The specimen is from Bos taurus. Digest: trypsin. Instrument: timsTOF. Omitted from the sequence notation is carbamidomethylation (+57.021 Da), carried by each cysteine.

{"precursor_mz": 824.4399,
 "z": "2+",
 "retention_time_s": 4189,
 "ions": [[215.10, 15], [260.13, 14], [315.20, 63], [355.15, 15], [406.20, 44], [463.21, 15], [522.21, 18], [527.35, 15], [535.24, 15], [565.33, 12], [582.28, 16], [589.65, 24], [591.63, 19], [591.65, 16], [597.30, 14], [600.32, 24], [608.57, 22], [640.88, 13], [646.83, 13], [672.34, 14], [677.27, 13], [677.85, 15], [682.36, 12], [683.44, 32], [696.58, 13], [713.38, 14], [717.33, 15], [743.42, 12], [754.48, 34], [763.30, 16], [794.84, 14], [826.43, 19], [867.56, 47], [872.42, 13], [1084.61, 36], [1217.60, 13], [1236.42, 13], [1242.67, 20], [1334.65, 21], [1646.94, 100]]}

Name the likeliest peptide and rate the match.
1. YLEGTGCIAGVLVPAK, probability 99%

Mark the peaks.
y3 at 315.20; y5 at 527.35; y7 at 683.44; y8 at 754.48; y9 at 867.56; y11 at 1084.61; y13 at 1242.67; b3 at 406.20; b4 at 463.21; y14-NH3++ at 677.85; b7-H2O at 763.30

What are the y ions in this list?
y3, y5, y7, y8, y9, y11 and y13.

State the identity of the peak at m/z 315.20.
The signal at m/z 315.20 corresponds to y3, namely the last 3 residues (PAK), charge 1+.